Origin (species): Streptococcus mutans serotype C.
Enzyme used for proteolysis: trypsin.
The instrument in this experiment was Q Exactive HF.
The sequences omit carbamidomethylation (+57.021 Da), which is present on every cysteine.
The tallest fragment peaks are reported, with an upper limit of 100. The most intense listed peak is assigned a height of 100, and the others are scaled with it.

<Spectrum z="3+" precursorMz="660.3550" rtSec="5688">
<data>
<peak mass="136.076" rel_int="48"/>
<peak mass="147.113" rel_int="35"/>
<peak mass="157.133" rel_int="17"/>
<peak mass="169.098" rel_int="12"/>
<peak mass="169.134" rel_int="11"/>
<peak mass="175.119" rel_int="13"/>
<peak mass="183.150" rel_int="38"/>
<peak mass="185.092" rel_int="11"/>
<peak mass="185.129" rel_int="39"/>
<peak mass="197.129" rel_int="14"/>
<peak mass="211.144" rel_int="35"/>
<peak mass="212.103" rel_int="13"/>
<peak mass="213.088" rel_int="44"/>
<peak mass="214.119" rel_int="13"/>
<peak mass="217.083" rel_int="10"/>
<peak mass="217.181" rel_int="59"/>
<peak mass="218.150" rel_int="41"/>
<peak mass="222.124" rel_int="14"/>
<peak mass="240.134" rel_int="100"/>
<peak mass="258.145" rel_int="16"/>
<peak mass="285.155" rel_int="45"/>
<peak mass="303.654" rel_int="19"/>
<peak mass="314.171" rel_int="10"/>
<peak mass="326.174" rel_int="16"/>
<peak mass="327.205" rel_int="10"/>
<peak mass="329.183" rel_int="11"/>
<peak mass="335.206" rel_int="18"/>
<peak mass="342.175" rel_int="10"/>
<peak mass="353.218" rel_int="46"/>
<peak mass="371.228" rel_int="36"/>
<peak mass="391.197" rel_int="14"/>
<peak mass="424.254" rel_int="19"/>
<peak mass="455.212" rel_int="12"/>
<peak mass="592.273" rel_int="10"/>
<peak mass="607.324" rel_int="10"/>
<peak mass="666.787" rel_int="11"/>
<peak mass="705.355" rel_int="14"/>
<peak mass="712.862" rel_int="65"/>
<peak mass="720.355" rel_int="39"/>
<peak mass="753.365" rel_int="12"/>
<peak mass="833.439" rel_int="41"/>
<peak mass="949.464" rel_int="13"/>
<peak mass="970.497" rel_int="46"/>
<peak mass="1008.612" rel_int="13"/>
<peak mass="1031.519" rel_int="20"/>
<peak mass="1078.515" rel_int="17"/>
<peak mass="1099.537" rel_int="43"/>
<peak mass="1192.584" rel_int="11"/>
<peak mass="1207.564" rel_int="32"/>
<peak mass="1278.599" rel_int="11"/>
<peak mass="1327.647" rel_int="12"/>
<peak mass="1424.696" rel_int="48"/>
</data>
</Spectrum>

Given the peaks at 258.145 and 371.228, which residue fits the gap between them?
The gap amounts to 113.083; the matching residue is leucine or isoleucine (L/I) at residue mass 113.084.

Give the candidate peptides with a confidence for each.
#1 EKLALPDIEHLMLEEAK - 0.99

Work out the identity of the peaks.
y1 = 147.11, int LA-CO = 157.13, int LP-CO = 183.15, int PD-CO = 185.09, int LA = 185.13, int LP = 211.14, int PD = 213.09, y2 = 218.15, b2-H2O = 240.13, b2 = 258.15, y3-H2O = 329.18, b3-H2O = 353.22, b3 = 371.23, b4-H2O = 424.25, int PDIE = 455.21, int PDIEH = 592.27, int PDIEHL = 705.36, y12++ = 712.86, y6 = 720.36, y7 = 833.44, y8 = 970.50, y9 = 1099.54, y11 = 1327.65, y12 = 1424.70